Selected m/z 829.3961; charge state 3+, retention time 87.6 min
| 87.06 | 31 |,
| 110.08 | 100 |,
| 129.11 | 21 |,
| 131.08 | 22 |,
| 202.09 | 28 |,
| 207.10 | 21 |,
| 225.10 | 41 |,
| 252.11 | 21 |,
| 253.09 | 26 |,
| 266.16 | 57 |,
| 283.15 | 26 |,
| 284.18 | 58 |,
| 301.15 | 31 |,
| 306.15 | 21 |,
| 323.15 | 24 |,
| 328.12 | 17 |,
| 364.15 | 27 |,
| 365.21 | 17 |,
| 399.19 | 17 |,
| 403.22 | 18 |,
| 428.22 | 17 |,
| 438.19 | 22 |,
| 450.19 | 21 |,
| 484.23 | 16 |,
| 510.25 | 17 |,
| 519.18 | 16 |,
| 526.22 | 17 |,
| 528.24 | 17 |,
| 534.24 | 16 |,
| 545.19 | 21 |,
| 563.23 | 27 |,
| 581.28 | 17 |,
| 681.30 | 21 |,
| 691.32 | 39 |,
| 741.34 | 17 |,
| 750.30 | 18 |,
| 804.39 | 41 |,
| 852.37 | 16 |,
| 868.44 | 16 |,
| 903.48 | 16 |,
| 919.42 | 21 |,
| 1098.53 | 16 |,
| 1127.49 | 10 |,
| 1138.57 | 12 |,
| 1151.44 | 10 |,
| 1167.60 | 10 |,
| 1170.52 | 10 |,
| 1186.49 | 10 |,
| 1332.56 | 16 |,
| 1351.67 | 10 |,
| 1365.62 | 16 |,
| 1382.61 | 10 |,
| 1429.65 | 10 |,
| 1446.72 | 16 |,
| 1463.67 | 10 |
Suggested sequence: VSNLSAMLSHNESVNVIYEDHK
Confidence in the match: very likely
Elemental formula: C106H168N30O37S
Theoretical neutral mass: 2485.1907 Da
Matched intensity: 33%
Backbone bonds with an ion: 9 of 21
Observed mass: 2485.166 Da
Assigned peaks: 284.18 [y2], 266.16 [y2-H2O], 804.39 [y6], 691.32 [y5], 301.15 [b3], 283.15 [b3-H2O], 129.11 [y1-H2O], 399.19 [y3], 510.25 [y4-H2O], 528.24 [y4], 484.23 [b5-NH3], 1446.72 [y12], 903.48 [b9], 1098.53 [y9-H2O], 1170.52 [b21²⁺], 1429.65 [y12-NH3]

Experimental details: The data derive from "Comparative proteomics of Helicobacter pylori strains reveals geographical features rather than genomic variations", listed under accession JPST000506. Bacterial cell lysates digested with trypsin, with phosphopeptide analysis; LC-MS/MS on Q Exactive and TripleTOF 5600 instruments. Conditions of this sample: organism: Helicobacter pylori. The proteins underwent trypsin digestion.